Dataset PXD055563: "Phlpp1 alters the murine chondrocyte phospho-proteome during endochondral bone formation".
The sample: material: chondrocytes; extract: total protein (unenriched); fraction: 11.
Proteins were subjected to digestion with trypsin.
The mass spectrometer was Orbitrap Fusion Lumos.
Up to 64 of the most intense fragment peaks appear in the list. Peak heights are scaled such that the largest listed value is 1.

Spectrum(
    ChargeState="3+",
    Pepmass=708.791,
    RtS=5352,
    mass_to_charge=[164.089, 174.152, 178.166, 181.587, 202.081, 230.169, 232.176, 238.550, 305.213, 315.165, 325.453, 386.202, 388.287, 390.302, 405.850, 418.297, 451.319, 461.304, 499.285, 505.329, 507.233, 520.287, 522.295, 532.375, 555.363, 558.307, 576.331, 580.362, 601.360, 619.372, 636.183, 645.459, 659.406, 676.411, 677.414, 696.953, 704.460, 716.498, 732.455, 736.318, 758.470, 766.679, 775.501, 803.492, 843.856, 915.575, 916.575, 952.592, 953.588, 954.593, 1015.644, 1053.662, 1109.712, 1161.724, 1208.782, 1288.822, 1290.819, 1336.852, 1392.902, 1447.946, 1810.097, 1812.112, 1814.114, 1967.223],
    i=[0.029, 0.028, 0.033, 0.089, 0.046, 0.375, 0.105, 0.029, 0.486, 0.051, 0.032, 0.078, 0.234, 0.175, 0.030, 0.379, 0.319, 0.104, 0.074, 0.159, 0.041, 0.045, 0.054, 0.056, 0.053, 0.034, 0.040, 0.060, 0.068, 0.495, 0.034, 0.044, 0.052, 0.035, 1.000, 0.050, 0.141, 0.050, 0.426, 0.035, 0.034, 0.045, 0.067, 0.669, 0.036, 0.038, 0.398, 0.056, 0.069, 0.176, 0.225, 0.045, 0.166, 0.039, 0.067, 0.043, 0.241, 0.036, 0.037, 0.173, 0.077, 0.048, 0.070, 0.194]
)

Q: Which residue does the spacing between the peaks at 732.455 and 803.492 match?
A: The step is 71.037; alanine (A) has residue mass 71.037 and matches it.

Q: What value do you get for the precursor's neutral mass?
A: Take the m/z, subtract 1.00728, multiply what remains by 3, and you get 2123.351 Da.

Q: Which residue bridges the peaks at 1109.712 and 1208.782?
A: A gap of 99.070 fits valine (V), residue mass 99.068.

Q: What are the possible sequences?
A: (+304.21)-LSNLALVK(+304.21)PEK(+304.21)
Confidence: firm, 99%

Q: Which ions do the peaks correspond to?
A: int SN 202.08, cleaved tag 305.21, int SNL 315.17, int SNLA 386.20, a1 390.30, b1 418.30, y1 451.32, b2 505.33, int VK(+304.21) 532.38, y4²⁺ 555.36, y2 580.36, b3-H2O 601.36, b3 619.37, int LVK(+304.21) 645.46, y3-H2O 659.41, y3 677.41, y7²⁺ 696.95, a4 704.46, int ALVK(+304.21) 716.50, b4 732.46, int VK(+304.21)PE 758.47, a5 775.50, b5 803.49, b6 916.58, b7 1015.64, y4 1109.71, y5 1208.78, y7 1392.90, b8 1447.95

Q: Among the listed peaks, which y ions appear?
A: y1, y2, y3, y4, y5 and y7.